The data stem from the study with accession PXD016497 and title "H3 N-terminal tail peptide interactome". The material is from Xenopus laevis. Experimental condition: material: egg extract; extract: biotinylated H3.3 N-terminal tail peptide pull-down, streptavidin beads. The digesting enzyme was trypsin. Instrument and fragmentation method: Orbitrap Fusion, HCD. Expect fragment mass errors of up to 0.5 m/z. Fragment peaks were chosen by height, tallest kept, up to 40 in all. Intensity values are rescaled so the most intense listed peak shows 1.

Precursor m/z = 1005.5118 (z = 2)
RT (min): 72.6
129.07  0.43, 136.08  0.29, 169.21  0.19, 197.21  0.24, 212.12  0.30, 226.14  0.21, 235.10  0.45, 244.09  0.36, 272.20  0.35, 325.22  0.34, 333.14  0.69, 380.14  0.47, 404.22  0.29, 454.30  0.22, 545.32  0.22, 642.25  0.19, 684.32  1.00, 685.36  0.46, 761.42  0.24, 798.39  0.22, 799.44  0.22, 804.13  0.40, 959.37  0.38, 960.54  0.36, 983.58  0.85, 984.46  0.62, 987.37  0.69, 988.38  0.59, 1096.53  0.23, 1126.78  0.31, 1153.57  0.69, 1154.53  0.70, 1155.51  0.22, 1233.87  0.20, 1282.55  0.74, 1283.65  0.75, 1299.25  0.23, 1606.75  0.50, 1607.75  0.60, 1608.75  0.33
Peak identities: 272.20 y(2) | 333.14 b(3) | 404.22 b(4) | 642.25 y(13)++ | 684.32 y(6) | 685.36 y(6) isotope | 798.39 y(7) | 804.13 y(16)++ | 983.58 y(10) | 984.46 y(10) isotope | 1096.53 y(11) | 1153.57 y(12) | 1282.55 y(13) | 1283.65 y(13) isotope | 1606.75 y(16) | 1607.75 y(16) isotope
Peptide candidates:
- FGQAPNIEGLGGANPPAFPR [90%]
Modifications: none
Elemental formula: C91H136N26O26
Calculated mass: 2009.0119 Da
Error: -1.4 ppm
Precursor neutral mass: 2009.009 Da
Order not fixed by the main ion series: F1-Q3, P5-I7, G11-A13, P15-F18, P19-R20